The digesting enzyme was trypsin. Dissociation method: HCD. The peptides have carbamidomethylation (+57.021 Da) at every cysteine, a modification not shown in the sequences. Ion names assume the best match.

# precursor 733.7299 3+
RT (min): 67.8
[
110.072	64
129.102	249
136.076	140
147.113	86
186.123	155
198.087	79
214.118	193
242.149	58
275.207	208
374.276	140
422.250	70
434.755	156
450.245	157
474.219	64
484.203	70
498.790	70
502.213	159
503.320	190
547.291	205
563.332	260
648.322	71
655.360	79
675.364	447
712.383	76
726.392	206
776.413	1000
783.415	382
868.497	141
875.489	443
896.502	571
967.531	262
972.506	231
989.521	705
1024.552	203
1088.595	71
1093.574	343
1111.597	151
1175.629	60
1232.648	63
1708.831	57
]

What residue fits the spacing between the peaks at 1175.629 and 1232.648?
The interval measures 57.019 and matches glycine (G), residue mass 57.021.

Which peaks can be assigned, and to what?
y7 776.413, y9 989.521, b9 896.502, y6 675.364, y8 875.489, b8 783.415, b12-H2O 1093.574, b10 967.531, b6 563.332, y1-H2O 129.102, y9-NH3 972.506, y2 275.207, b7 726.392, b12-H2O 2+ 547.291, b11 1024.552, internal VN 214.118, y4 503.320, b5 450.245, internal VN-CO 186.123, b12 1111.597, a9 868.497, Y immonium 136.076, y3 374.276, y1 147.113, b15 2+ 712.383, y10 1088.595, a5 422.250, H immonium 110.072, y12 1232.648, y11 1175.629, b3 242.149

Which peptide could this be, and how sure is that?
{"AGLAHLYGIAGSVNVTGDEVKK": "99%"}

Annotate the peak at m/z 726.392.
The peak at m/z 726.392 belongs to b7, i.e. the first 7 residues (AGLAHLY), charge 1+.